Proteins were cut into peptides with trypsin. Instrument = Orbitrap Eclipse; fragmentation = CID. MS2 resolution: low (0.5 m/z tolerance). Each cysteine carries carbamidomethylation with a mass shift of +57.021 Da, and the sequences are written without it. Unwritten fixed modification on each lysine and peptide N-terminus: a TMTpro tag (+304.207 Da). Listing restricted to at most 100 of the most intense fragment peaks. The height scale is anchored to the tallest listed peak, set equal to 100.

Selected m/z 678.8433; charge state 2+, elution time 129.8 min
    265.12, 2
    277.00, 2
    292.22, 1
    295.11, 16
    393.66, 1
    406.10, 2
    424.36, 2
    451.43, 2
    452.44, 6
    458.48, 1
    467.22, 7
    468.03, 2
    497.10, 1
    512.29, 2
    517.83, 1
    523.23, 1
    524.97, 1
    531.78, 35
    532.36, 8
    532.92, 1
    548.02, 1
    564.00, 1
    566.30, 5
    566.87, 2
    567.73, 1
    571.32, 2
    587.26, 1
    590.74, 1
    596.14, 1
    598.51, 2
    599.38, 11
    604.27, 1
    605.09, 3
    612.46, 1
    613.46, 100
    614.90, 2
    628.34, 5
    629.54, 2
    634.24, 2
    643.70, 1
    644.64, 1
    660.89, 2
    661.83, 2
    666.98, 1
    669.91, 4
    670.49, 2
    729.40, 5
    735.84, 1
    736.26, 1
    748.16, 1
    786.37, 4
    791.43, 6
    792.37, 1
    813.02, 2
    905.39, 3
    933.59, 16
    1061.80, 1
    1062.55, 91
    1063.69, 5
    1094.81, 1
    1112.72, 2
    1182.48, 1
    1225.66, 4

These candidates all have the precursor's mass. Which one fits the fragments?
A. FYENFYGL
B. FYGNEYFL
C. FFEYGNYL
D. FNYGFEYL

D

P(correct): 0.99
Peak annotations:
mz,ion
295.11,y2
452.44,b1
566.30,b2
571.32,y4
628.34,y5
669.91,parent-H2O²⁺
729.40,b3
786.37,b4
791.43,y6
792.37,y6 M+1
905.39,y7
933.59,b5
1062.55,b6
1063.69,b6 M+1
1225.66,b7